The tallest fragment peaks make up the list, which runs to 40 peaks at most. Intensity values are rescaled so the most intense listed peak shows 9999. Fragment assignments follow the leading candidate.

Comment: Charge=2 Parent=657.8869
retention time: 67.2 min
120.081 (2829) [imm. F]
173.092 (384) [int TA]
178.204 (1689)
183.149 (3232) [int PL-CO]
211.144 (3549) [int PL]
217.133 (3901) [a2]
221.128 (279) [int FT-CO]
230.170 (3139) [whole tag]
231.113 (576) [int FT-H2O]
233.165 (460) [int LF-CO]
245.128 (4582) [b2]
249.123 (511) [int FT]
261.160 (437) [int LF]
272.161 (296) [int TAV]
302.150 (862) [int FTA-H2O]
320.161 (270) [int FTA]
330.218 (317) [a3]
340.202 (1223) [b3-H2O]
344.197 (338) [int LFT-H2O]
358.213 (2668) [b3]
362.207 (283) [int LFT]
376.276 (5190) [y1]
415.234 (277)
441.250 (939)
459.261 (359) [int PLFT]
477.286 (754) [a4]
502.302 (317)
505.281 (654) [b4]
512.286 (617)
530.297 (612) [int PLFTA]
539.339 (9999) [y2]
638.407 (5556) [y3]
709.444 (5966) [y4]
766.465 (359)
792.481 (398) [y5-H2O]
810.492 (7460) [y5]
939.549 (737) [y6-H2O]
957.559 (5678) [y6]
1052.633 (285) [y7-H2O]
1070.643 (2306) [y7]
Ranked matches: {"FPLFTAVYK[+229.1629]": "99%"}
Theoretical neutral mass: 1313.7587 Da
Explained intensity: 95%
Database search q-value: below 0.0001
Order taken from the database: F1-P2

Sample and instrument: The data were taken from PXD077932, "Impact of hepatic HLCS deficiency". The sample analysed here came from Mus musculus. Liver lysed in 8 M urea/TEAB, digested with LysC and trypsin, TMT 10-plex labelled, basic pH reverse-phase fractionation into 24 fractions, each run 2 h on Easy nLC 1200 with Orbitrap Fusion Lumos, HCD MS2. Experimental condition: run type: fraction series; material: liver; genotype: Hlcs floxed; time: 24 h fasted; tmt mix: eGFP-injected control and iCre-injected Hlcs liver knockout; fraction: 24. The protease used was trypsin. The peptide ions were fragmented by HCD; the mass spectrometer was Orbitrap Fusion Lumos.